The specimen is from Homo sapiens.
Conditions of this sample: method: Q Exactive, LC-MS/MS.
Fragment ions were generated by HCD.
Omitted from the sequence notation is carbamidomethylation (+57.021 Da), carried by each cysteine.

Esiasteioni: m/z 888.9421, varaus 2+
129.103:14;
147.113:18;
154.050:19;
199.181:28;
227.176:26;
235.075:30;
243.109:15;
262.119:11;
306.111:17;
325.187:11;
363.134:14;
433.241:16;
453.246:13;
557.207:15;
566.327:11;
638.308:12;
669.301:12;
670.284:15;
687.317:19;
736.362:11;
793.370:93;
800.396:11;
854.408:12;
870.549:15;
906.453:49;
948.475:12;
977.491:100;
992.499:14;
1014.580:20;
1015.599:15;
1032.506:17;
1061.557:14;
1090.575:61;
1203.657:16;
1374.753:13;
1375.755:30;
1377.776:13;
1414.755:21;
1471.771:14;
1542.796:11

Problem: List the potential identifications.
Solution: SM[Oxidation]AGPNLIAIGSSESAQK
Certainty: firm
Lower-ranked matches: none close

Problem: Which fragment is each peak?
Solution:
y1-H2O: 129.103
y1: 147.113
internal-LI-CO: 199.181
internal-LI: 227.176
b2: 235.075
b3: 306.111
internal-PNL: 325.187
b4: 363.134
y4: 433.241
b6-NH3: 557.207
b7-H2O: 669.301
b7-NH3: 670.284
b7: 687.317
y8: 793.370
b8: 800.396
b9-NH3: 854.408
y9: 906.453
y10: 977.491
y11: 1090.575
y12: 1203.657
y14: 1414.755
y15: 1471.771